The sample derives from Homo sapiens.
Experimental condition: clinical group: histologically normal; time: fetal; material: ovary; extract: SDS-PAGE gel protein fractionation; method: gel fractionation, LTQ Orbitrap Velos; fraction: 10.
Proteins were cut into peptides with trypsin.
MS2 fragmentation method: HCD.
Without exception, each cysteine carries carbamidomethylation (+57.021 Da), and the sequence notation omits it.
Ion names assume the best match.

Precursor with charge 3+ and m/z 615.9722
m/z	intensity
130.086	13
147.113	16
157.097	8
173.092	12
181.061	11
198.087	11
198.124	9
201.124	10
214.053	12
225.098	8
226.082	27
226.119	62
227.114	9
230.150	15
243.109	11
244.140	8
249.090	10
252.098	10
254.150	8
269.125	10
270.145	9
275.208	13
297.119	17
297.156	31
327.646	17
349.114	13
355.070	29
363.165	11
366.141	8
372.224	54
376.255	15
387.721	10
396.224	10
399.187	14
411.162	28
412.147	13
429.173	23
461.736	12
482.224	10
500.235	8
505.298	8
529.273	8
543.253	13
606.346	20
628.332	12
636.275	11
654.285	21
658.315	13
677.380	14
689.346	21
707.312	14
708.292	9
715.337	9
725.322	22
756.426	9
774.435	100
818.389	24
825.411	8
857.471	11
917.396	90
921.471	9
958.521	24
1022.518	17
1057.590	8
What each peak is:
147.113 → y1
275.208 → y2
376.255 → y3
505.298 → y4
606.346 → y5
677.380 → y6
774.435 → y7
387.721 → y7 2+
921.471 → y8
1022.518 → y9
243.109 → b2
429.173 → b4
654.285 → b6
725.322 → b7
130.086 → y1-NH3
756.426 → y7-H2O
857.471 → y8-CH4SO
958.521 → y9-CH4SO
1057.590 → y10-CH4SO
225.098 → b2-H2O
226.082 → b2-NH3
297.119 → b3-NH3
411.162 → b4-H2O
412.147 → b4-NH3
636.275 → b6-H2O
707.312 → b7-H2O
708.292 → b7-NH3
173.092 → internal-AT
198.124 → internal-PQ-CO
201.124 → internal-VT
226.119 → internal-PQ
230.150 → internal-TK
249.090 → internal-TM(+15.99)
270.145 → internal-PAT
297.156 → internal-PQA
396.224 → internal-PQAV
399.187 → internal-PATE
500.235 → internal-PATET
628.332 → internal-PATETK
Top hit: QNADPQAVTM(+15.99)PATETKK
Confidence in the match: very high
Other possibilities: none in contention
Modifications: oxidation on M10
Mass error: +0.5 ppm
Bond coverage: 13 of 16
Source protein: Melanoma-associated antigen D2 (MAGED2, Q9UNF1)
Position in protein: 109-125
Taxon: Homo sapiens
Neutral mass: 1844.895 Da
Probably mixed in: SRPTSEGSDIESTEPQK, 3+, precursor 616.63. Ions: b2 244.140, y3 372.224, b5 529.273, b6 658.315, y6 689.346, b7 715.337, y7 818.389, b9 917.396